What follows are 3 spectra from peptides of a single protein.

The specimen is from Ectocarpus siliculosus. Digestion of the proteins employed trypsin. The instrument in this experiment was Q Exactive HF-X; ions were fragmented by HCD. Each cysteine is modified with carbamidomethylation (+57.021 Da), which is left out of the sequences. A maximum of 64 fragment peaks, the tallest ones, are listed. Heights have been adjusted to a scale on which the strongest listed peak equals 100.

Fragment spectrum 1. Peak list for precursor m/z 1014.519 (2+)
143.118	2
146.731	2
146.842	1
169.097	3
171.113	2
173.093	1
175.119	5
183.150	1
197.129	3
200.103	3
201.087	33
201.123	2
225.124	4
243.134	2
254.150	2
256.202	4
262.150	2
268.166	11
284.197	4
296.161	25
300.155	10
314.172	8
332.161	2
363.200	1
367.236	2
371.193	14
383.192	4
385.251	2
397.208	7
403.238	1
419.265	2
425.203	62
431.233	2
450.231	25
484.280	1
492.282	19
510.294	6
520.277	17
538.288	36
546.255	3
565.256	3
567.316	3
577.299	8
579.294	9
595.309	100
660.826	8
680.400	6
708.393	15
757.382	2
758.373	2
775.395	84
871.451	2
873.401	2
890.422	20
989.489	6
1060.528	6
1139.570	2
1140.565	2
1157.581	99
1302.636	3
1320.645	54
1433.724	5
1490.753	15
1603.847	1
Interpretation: (pyro)-QIAELGIYPAVDPLDSTSR 99%
Fragment matches: 175.119 y1 +R, 262.150 y2 +S, 363.200 y3 +T, 450.231 y4 +S, 565.256 y5 +D, 775.395 y7 +PL, 890.422 y8 +D, 989.489 y9 +V, 1060.528 y10 +A, 1157.581 y11 +P, 579.294 y11++, 1320.645 y12 +Y, 660.826 y12++, 1433.724 y13 +I, 1490.753 y14 +G, 1603.847 y15 +L, 225.124 b2 +(pyro)-QI, 296.161 b3 +A, 425.203 b4 +E, 538.288 b5 +L, 595.309 b6 +G, 708.393 b7 +I, 871.451 b8 +Y, 757.382 y7-H2O, 758.373 y7-NH3, 873.401 y8-NH3, 1139.570 y11-H2O, 1302.636 y12-H2O, 520.277 b5-H2O, 577.299 b6-H2O, 197.129 a2, 268.166 a3, 397.208 a4, 510.294 a5, 567.316 a6, 680.400 a7, 143.118 int. LG-CO, 169.097 int. PA, 171.113 int. LG, 173.093 int. AE-CO, 201.087 int. AE, 243.134 int. EL, 284.197 int. LGI, 300.155 int. ELG, 314.172 int. IAE, 332.161 int. YPA, 371.193 int. AELG, 383.192 int. PAVD, 431.233 int. GIYP, 1140.565 y11-H2O isotope

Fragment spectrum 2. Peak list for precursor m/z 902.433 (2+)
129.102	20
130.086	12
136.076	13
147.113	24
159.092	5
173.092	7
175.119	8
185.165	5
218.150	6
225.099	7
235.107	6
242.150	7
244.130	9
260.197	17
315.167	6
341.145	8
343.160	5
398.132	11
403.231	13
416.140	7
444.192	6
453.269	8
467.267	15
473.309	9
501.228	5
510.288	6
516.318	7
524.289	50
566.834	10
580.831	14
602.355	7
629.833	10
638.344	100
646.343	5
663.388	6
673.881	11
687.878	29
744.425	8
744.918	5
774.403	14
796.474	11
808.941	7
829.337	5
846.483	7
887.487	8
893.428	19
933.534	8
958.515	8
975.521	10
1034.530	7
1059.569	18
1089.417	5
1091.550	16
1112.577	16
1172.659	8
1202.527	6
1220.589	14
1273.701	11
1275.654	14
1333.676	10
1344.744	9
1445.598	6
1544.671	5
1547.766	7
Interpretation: EGNDLYHEMIEGGVIK 99%
Fragment matches: 147.113 y1 +K, 260.197 y2 +I, 473.309 y5 +GGV, 602.355 y6 +E, 846.483 y8 +MI, 975.521 y9 +E, 1112.577 y10 +H, 1275.654 y11 +Y, 416.140 b4, 829.337 b7 +LYH, 1089.417 b9 +EM, 1202.527 b10 +I, 1445.598 b13 +EGG, 1544.671 b14 +V, 129.102 y1-H2O, 130.086 y1-NH3, 398.132 b4-H2O, 893.428 precursor-H2O++, 343.160 int. NDL, 136.076 imm(Y)

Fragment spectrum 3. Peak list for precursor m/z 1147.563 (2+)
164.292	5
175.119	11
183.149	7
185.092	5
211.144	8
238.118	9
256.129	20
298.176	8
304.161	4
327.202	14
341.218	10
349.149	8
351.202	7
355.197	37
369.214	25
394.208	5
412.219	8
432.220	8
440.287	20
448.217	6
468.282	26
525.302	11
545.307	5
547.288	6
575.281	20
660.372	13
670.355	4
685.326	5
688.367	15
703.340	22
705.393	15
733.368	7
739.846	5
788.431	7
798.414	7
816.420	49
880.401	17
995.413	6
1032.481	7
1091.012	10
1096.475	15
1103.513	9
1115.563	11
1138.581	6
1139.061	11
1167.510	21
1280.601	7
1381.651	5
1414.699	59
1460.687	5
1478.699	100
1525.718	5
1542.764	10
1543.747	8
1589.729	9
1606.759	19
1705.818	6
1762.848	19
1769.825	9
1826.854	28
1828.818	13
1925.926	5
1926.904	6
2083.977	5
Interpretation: IPSAVGYQPTLATDM(ox)GMLQER 95%; IPSAVGYQPTLATDMGM(ox)LQER 5%
Fragment matches, taking the likeliest candidate: 175.119 y1 +R, 304.161 y2 +E, 432.220 y3 +Q, 545.307 y4 +L, 733.368 y6 +GM, 880.401 y7 +M(ox), 1096.475 y9 +TD, 1167.510 y10 +A, 1280.601 y11 +L, 1381.651 y12 +T, 1478.699 y13 +P, 739.846 y13++, 1606.759 y14 +Q, 1769.825 y15 +Y, 1826.854 y16 +G, 1925.926 y17 +V, 2083.977 y19 +SA, 1091.012 y20++ +P, 211.144 b2 +IP, 298.176 b3 +S, 369.214 b4 +A, 468.282 b5 +V, 525.302 b6 +G, 688.367 b7 +Y, 816.420 b8 +Q, 1032.481 y9-CH4SO, 1103.513 y10-CH4SO, 1414.699 y13-CH4SO, 1460.687 y13-H2O, 1542.764 y14-CH4SO, 1589.729 y14-NH3, 1705.818 y15-CH4SO, 1762.848 y16-CH4SO, 351.202 b4-H2O, 670.355 b7-H2O, 798.414 b8-H2O, 1543.747 b15-H2O, 183.149 a2, 341.218 a4, 440.287 a5, 660.372 a7, 788.431 a8, 1115.563 precursor-CH4SO++, 1139.061 precursor-NH3++, 185.092 int. PS, 238.118 int. PSA-H2O, 256.129 int. PSA, 349.149 int. GYQ, 355.197 int. PSAV, 412.219 int. PSAVG, 448.217 int. VGYQ, 575.281 int. PSAVGY

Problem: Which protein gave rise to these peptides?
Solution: ATP synthase subunit beta (Esi_0327_0021, D7FXG1).

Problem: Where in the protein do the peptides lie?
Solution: EGNDLYHEMIEGGVIK (219-234), IPSAVGYQPTLATDMGMLQER (305-325), QIAELGIYPAVDPLDSTSR (368-386).

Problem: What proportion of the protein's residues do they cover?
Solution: The peptides cover 56 of the 508 residues, i.e. 11%.